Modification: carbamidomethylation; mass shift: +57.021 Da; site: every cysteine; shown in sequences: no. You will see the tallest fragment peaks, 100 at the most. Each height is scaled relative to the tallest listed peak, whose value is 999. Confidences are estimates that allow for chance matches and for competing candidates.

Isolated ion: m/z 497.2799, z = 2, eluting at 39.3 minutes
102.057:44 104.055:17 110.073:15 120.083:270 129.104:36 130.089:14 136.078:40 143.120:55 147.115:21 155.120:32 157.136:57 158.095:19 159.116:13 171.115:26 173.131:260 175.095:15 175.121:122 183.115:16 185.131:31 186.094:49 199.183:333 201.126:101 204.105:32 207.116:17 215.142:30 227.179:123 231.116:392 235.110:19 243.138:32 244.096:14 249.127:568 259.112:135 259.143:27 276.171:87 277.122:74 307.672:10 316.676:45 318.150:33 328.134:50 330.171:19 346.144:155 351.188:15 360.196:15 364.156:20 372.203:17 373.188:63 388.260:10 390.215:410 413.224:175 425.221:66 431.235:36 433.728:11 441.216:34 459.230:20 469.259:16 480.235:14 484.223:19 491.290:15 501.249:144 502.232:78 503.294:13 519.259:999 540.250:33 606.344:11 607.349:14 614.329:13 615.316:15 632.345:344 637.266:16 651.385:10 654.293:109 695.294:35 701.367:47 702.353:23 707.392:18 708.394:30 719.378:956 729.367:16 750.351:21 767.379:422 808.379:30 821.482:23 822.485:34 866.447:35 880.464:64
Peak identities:
* 175.12 = y1 +R
* 425.22 = y3 +SY
* 540.25 = y4 +D
* 654.29 = y5 +N
* 767.38 = y6 +L
* 880.46 = y7 +I
* 227.18 = b2 +II
* 158.10 = y1-NH3
* 637.27 = y5-NH3
* 750.35 = y6-NH3
* 199.18 = a2
* 136.08 = Y immonium
Assignment: IILNDSYR
Probability: 98%
Modified residues: none | Elemental formula: C44H72N12O14 | Precursor mass error: +16.2 ppm | Share of listed intensity explained: 17% | Backbone bonds with an ion: 6 of 7

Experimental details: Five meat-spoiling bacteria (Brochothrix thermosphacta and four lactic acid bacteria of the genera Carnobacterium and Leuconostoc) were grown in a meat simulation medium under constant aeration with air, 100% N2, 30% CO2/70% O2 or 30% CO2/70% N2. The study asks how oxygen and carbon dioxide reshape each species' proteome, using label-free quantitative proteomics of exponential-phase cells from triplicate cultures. The digesting enzyme was trypsin. MS instrument: Q Exactive HF-X | fragmentation: HCD.